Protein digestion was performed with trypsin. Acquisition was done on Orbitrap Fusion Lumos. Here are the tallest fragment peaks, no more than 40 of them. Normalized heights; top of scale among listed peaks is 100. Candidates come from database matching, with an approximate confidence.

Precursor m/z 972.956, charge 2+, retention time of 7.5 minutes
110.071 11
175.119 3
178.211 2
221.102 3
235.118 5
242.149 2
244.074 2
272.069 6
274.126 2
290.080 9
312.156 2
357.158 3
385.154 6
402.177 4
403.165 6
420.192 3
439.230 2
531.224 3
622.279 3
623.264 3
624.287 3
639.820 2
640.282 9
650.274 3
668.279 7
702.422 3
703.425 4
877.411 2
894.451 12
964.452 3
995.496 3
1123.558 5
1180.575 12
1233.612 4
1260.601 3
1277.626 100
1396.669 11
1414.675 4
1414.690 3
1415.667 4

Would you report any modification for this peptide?
Yes; carbamidomethylation on C2 and carbamidomethylation on C13.

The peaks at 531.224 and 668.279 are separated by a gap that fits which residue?
The peaks are 137.055 apart, matching histidine (H) with residue mass 137.059.

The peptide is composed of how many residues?
A total of 17 residues.

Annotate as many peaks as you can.
mz,ion
110.071,Imm-H
175.119,y1
235.118,int(HP)
242.149,int(LQ)
272.069,b2-H2O
290.080,b2
357.158,int(PVC[Carbamidomethyl])
385.154,b3-H2O
402.177,int(C[Carbamidomethyl]LQ)
403.165,b3
439.230,y3
531.224,b4
650.274,b5-H2O
668.279,b5
894.451,y7
964.452,prec-NH3++
995.496,y8
1123.558,y10
1180.575,y11
1260.601,y12-NH3
1277.626,y12
1396.669,y13-H2O
1414.690,y13

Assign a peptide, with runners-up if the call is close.
EC[Carbamidomethyl]LQHPGGATPVC[Carbamidomethyl]VYTR (99%)

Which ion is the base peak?
m/z 1277.626 = y12; the last 12 residues (PGGATPVCVYTR), charge 1+.